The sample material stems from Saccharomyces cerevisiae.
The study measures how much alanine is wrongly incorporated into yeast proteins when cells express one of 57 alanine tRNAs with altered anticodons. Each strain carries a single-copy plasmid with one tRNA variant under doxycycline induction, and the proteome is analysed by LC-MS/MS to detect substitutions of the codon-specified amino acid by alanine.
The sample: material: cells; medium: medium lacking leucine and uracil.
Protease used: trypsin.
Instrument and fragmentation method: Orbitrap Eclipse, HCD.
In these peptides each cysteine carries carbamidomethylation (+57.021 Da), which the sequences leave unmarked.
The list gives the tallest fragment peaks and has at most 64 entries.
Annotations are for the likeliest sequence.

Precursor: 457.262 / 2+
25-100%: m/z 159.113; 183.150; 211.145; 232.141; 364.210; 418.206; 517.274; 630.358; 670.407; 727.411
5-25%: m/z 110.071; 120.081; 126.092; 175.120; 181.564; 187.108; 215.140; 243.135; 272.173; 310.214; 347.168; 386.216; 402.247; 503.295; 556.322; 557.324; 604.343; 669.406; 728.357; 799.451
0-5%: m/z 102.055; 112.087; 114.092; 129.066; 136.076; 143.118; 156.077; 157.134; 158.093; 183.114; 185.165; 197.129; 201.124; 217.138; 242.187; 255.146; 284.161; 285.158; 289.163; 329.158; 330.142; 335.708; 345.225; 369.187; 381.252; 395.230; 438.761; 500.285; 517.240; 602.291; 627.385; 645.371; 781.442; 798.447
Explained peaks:
175.120,y1
345.225,y2
402.247,y3
503.295,y4
604.343,y5
158.093,y1-17
183.114,a2
112.087,R-17 immonium
126.092,K(ac)-17 immonium
143.118,K(ac) immonium
First choice: [Gln->pyro-Glu]-QVVTTGK[Acetyl]R (confidence 90%)
Modified residues: cyclisation to pyroglutamate on the N-terminus and acetylation on K7
Organism: Saccharomyces cerevisiae
Order taken from the database: Q1-V3